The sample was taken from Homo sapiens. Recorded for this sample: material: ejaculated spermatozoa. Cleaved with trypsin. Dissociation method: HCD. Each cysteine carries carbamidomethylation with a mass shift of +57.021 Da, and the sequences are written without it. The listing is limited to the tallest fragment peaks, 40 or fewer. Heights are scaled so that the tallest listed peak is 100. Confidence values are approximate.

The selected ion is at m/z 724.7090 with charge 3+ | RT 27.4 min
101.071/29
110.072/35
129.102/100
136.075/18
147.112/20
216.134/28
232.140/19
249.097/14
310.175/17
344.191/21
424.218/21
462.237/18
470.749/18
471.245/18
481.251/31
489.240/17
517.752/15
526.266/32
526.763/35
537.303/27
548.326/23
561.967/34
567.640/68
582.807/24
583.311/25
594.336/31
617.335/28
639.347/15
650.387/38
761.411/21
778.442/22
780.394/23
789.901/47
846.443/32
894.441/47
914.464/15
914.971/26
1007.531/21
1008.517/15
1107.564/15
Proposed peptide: SKQHLGGSQQ[+0.9840]LLNYKQEGR, 0.65 / SKQHLGGSQ[+0.9840]QLLNYKQEGR, 0.20 / SKQHLGGSQQLLN[+0.9840]YKQEGR, 0.15
These differ only in where the modification sits.
Species: Homo sapiens
Assigned peaks for the leading candidate: 101.07 (imm. Q), 110.07 (imm. H), 136.08 (imm. Y), 216.13 (b2), 232.14 (y2), 344.19 (b3), 462.24 (b9^2), 481.25 (b4), 489.24 (y4), 517.75 (b10-H2O^2), 526.76 (b10^2), 583.31 (b11^2), 594.34 (b5), 617.34 (y5), 780.39 (y6), 789.90 (y14^2), 846.44 (y15^2), 894.44 (y7), 914.97 (y16^2), 1007.53 (y8)